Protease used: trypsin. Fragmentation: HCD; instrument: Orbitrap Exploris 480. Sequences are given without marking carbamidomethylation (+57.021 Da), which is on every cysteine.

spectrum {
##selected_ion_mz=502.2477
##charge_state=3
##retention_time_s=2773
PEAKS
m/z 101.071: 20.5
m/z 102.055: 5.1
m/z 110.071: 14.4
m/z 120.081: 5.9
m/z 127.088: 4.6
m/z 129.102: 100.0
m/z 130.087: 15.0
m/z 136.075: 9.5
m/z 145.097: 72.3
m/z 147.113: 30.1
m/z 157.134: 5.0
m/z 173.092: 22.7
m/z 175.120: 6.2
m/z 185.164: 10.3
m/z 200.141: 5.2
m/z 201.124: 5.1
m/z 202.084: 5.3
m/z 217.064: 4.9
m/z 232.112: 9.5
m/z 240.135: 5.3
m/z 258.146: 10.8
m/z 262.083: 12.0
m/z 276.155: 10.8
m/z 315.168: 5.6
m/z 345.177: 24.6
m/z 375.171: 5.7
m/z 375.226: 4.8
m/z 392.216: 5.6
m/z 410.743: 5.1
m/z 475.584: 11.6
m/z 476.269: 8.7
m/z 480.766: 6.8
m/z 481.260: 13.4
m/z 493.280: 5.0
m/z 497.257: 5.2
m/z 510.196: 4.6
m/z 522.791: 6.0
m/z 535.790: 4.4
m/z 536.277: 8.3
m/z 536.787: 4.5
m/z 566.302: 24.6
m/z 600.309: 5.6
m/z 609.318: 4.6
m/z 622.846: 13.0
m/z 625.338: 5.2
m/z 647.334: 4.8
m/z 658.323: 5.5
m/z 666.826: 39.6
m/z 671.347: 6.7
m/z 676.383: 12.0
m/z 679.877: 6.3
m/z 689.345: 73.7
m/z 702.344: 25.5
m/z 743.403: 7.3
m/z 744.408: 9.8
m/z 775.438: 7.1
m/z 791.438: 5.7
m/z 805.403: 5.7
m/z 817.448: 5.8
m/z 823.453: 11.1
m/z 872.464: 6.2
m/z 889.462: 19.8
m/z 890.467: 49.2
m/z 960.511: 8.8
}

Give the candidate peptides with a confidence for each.
TADEQHFTVTVEK, probability 99%

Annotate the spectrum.
* 101.071 = imm. Q
* 102.055 = imm. E
* 110.071 = imm. H
* 120.081 = imm. F
* 129.102 = y1-H2O
* 130.087 = y1-NH3
* 145.097 = a2
* 147.113 = y1
* 173.092 = b2
* 258.146 = y2-H2O
* 276.155 = y2
* 375.226 = y3
* 476.269 = y4
* 480.766 = y8 2+
* 510.196 = internal DEQH
* 535.790 = y9-H2O 2+
* 536.277 = y9-NH3 2+
* 600.309 = y10-H2O 2+
* 609.318 = y10 2+
* 658.323 = y11-NH3 2+
* 666.826 = y11 2+
* 676.383 = y6
* 702.344 = y12 2+
* 823.453 = y7
* 960.511 = y8

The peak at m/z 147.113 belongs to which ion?
m/z 147.113 is identified as y1, representing the last residue (K), charge 1+.